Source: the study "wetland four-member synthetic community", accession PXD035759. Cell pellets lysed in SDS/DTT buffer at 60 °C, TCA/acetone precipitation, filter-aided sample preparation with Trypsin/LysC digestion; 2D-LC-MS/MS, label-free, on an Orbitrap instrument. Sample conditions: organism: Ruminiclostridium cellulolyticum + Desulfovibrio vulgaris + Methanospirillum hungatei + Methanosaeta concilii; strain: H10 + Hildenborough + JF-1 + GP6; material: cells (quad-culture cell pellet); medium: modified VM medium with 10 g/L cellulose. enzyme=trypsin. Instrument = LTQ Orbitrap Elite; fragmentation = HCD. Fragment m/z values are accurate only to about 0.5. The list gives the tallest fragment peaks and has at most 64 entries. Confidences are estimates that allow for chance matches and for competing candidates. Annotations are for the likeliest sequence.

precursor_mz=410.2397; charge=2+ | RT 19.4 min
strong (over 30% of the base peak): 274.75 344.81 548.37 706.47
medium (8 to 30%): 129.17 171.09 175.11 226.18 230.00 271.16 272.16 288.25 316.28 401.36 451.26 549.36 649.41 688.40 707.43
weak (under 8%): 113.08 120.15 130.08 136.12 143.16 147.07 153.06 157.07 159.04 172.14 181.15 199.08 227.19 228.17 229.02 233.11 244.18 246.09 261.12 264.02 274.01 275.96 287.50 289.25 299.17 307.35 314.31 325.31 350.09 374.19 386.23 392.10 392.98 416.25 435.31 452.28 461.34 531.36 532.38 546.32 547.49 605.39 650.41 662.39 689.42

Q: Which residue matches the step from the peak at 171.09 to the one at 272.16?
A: Between the peaks lies a gap of 101.07, matching threonine (T), for which the residue mass is 101.05.

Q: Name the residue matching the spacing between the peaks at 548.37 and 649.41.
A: Spacing 101.04 -> threonine (T), residue mass 101.05.

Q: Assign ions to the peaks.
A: [(136.12, "immonium Y"), (143.16, "a2"), (153.06, "b2-H2O"), (171.09, "b2"), (175.11, "y1"), (244.18, "a3"), (271.16, "y2-NH3"), (272.16, "b3"), (274.75, "y4(2+)"), (288.25, "y2"), (316.28, "y5-H2O(2+)"), (344.81, "y6-H2O(2+)"), (401.36, "precursor-H2O(2+)"), (451.26, "y3"), (452.28, "y3 iso1"), (531.36, "y4-NH3"), (548.37, "y4"), (549.36, "y4 iso1"), (649.41, "y5"), (650.41, "y5 iso1"), (688.40, "y6-H2O"), (706.47, "y6"), (707.43, "y6 iso1")]

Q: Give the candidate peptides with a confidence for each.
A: LGTPYIR, probability 99%

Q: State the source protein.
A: Xylose isomerase domain protein TIM barrel (Ccel_0500, B8I6J0, Ruminiclostridium cellulolyticum), residues 98 to 104.

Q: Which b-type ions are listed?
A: b2 and b3.

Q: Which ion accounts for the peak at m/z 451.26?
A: The ion y3 accounts for m/z 451.26: the last 3 residues (YIR), charge 1+.

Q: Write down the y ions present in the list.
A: y1, y2, y3, y4, y5 and y6.